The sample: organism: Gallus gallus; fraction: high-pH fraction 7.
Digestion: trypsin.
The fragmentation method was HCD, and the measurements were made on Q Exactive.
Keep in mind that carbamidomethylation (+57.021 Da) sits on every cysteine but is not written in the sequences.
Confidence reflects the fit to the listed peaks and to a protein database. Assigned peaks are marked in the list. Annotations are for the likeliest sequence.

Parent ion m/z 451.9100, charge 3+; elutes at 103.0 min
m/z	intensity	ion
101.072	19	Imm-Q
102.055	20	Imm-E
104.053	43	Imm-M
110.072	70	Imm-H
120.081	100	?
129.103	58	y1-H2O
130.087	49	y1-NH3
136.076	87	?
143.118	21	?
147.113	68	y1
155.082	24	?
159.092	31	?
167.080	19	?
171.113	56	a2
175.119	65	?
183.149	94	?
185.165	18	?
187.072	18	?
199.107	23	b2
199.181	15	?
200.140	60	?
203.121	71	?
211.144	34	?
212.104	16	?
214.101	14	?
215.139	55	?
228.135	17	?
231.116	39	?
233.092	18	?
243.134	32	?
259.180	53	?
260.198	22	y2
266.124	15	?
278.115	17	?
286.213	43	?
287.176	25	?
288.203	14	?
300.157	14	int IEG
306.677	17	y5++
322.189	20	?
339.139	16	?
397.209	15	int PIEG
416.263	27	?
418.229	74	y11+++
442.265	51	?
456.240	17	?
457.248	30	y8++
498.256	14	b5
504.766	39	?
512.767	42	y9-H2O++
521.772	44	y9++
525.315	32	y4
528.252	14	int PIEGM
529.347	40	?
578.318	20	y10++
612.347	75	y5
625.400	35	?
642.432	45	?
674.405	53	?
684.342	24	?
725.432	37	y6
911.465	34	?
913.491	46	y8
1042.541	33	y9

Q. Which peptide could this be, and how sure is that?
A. TPIEGMLSHQLK [firm]